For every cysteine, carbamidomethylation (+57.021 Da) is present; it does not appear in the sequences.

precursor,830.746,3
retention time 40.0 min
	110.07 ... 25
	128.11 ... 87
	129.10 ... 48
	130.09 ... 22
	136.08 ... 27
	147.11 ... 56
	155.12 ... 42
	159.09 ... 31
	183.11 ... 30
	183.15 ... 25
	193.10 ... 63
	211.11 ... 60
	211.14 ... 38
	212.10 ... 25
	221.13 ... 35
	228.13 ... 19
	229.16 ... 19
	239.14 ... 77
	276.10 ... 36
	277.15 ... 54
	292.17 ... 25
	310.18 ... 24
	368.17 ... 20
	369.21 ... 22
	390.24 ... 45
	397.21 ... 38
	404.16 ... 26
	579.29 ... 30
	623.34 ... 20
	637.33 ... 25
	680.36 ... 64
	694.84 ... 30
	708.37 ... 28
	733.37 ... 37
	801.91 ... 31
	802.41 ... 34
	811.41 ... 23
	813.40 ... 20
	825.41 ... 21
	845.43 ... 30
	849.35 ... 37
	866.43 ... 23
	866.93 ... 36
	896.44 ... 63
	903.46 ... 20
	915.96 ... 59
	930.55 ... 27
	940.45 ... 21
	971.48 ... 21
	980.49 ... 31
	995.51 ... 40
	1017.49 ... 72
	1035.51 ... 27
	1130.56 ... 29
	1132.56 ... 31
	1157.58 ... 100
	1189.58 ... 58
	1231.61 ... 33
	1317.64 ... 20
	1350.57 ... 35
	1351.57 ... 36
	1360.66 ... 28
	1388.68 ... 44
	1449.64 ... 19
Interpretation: [Acetyl]-LTM[Oxidation]QQVETIAQGHVYTGEDALK (moderate)
Observed mass: 2489.216 Da
Identified fragments:
147.11 y(1)+
733.37 y(7)+
896.44 y(8)+
995.51 y(9)+
1132.56 y(10)+
1189.58 y(11)+
1317.64 y(12)+
1388.68 y(13)+
694.84 y(13)++
801.91 y(15)++
866.43 y(16)++
915.96 y(17)++
129.10 y(1)-H2O+
130.09 y(1)-NH3+
971.48 y(18)-NH3++
1035.51 y(19)-NH3++
239.14 b(2)-H2O+
128.11 a(1)+
229.16 a(2)+
404.16 internal M[Oxidation]QQ
110.07 H immonium
136.08 Y immonium
802.41 y(15)++ iso1
866.93 y(16)++ iso1

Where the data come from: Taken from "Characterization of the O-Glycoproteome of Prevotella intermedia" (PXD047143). Species: Prevotella intermedia ATCC 25611 = DSM 20706. Experimental condition: strain: ATCC 25611. Proteolysis was carried out with trypsin. Note that the instrument was Orbitrap Fusion Lumos.